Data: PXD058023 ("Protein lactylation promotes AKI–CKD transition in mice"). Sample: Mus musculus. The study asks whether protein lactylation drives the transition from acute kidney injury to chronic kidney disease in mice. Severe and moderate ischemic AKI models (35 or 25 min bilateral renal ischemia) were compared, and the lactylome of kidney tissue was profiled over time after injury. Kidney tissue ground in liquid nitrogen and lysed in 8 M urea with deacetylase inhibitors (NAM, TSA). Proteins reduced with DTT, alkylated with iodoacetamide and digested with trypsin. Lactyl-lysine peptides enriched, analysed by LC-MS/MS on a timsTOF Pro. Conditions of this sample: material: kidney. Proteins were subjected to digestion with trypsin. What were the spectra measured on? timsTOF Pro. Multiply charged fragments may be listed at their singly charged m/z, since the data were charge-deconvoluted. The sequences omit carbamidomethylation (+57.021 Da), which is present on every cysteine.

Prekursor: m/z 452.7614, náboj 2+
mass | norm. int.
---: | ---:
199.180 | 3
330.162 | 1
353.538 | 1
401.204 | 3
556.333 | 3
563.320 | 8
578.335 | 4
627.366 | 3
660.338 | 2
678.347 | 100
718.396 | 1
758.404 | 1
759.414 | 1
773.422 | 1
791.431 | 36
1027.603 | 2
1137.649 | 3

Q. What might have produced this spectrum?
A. LIDK(+86.04)AMK
Estimated probability: 90%

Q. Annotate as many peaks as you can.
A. 678.35 (y5), 791.43 (y6), 563.32 (y4), 401.20 (internal-DK(+86.04)A), 199.18 (a2), 627.37 (b5), 556.33 (b4), 660.34 (y5-H2O), 773.42 (y6-H2O), 758.40 (b6)

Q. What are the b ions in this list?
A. b4, b5 and b6.

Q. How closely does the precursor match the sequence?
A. m/z (calc) = 452.7622; error = -1.9 ppm.

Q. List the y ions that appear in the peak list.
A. y4, y5 and y6.